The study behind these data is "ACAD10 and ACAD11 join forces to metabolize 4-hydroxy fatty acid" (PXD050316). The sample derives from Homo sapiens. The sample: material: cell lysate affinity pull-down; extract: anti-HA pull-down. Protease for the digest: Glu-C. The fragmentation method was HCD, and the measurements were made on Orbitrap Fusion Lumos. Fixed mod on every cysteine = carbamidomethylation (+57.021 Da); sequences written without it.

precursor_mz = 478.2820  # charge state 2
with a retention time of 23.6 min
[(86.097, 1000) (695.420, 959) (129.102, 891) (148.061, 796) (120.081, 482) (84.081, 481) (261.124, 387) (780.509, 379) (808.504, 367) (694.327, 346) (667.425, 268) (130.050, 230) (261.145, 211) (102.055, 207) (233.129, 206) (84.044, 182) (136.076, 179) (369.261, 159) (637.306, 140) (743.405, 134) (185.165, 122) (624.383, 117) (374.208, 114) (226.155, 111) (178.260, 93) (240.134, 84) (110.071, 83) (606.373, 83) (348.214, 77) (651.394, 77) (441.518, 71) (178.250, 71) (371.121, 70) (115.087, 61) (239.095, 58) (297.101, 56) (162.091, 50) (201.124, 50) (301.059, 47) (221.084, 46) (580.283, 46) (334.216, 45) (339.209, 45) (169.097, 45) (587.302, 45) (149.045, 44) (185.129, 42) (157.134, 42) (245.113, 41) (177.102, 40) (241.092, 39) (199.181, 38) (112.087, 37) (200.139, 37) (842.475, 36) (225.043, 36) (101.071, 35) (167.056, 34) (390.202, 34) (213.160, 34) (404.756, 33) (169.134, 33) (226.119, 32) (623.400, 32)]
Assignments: 148.061 -> y1 +E; 261.145 -> y2 +L; 587.302 -> y6; 743.405 -> y7 +R; 842.475 -> y8 +V; 213.160 -> b2 +LV; 369.261 -> b3 +R; 624.383 -> b6 +PGT; 695.420 -> b7 +A; 348.214 -> b7²⁺; 808.504 -> b8 +L; 404.756 -> b8²⁺; 130.050 -> y1-H2O; 606.373 -> b6-H2O; 339.209 -> b7-H2O²⁺; 185.165 -> a2; 667.425 -> a7; 780.509 -> a8; 157.134 -> internal AL-CO; 185.129 -> internal AL; 84.044 -> imm(E-H2O); 86.097 -> imm(L/I); 102.055 -> imm(E); 112.087 -> imm(R-NH3)
Best candidate: LVRPGTALE
Confidence: 99%
Modifications: none | Formula: C42H74N12O13 | Calculated monoisotopic mass: 954.5498 Da | Precursor error: -0.4 ppm | Matched intensity: 54% | Bond coverage: 6 of 8 | Protein match: Desmoplakin (DSP, P15924) | Protein positions: 2282-2290 | Species: Homo sapiens | Neutral mass: 954.549 Da | Specificity: one end was not made by the enzyme | Order not fixed by the main ion series: P4-T6